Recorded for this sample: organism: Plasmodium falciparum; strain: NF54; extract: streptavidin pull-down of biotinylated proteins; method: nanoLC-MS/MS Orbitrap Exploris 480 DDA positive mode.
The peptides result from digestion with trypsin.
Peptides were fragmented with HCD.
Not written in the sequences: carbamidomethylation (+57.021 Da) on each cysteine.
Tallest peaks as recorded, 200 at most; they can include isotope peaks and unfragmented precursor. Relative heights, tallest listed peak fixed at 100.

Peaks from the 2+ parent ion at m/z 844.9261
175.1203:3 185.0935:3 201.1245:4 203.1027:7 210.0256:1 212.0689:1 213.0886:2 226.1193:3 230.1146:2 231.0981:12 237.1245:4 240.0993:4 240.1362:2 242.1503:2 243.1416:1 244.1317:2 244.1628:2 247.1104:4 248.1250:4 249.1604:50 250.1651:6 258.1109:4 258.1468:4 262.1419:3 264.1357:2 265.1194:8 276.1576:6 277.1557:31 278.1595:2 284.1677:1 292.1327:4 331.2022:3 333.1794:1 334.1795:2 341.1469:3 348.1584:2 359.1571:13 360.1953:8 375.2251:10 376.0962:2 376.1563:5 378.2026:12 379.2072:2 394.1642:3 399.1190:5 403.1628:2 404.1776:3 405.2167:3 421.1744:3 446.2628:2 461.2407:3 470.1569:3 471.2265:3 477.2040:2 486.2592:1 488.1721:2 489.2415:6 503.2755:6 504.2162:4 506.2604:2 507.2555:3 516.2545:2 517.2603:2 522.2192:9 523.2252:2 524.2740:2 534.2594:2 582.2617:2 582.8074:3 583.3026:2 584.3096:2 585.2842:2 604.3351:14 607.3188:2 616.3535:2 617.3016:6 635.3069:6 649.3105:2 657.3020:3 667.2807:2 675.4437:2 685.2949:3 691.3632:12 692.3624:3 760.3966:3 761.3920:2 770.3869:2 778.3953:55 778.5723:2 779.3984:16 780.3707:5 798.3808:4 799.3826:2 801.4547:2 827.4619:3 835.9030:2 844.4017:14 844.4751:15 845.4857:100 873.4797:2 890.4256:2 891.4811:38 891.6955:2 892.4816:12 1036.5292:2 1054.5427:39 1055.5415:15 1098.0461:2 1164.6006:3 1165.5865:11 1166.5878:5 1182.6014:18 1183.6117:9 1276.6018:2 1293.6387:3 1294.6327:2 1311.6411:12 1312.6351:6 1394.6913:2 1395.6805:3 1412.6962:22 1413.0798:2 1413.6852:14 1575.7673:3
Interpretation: IYTEQYISSTQVEK
How sure: 0.99
Not ruled out: nothing close
Precursor error: +4.2 ppm | Matched intensity: 67%
Ions assigned: {"201.1245": "internal IS", "203.1027": "internal TE-28", "213.0886": "internal TE-18", "230.1146": "internal TQ", "231.0981": "internal TE", "237.1245": "internal YT-28", "240.0993": "internal EQ-18", "247.1104": "internal YT-18", "249.1604": "a(2)", "250.1651": "a(2) M+1", "258.1109": "internal EQ", "258.1468": "y(2)-18", "264.1357": "internal QY-28", "265.1194": "internal YT", "276.1576": "y(2)", "277.1557": "b(2)", "278.1595": "b(2) M+1", "292.1327": "internal QY", "341.1469": "internal TEQ-18", "359.1571": "internal TEQ", "360.1953": "b(3)-18", "375.2251": "y(3)", "378.2026": "b(3)", "379.2072": "b(3) M+1", "394.1642": "internal YTE", "403.1628": "internal EQY-18", "404.1776": "internal SSTQ", "405.2167": "internal QYI", "421.1744": "internal EQY", "486.2592": "y(4)-17", "489.2415": "b(4)-18", "522.2192": "internal YTEQ", "523.2252": "internal YTEQ M+1", "534.2594": "internal EQYI", "582.8074": "y(10)-18^2+", "604.3351": "y(5)", "617.3016": "b(5)-18", "635.3069": "b(5)", "691.3632": "y(6)", "692.3624": "y(6) M+1", "760.3966": "y(7)-18", "778.3953": "y(7)", "779.3984": "y(7) M+1", "798.3808": "b(6)", "799.3826": "b(6) M+1", "873.4797": "y(8)-18", "891.4811": "y(8)", "892.4816": "y(8) M+1", "1036.5292": "y(9)-18", "1054.5427": "y(9)", "1055.5415": "y(9) M+1", "1164.6006": "y(10)-18", "1165.5865": "y(10)-17", "1166.5878": "y(10)-17 M+1", "1182.6014": "y(10)", "1183.6117": "y(10) M+1", "1293.6387": "y(11)-18", "1294.6327": "y(11)-18 M+1", "1311.6411": "y(11)", "1312.6351": "y(11) M+1", "1394.6913": "y(12)-18", "1395.6805": "b(12)-18", "1412.6962": "y(12)", "1575.7673": "y(13)"}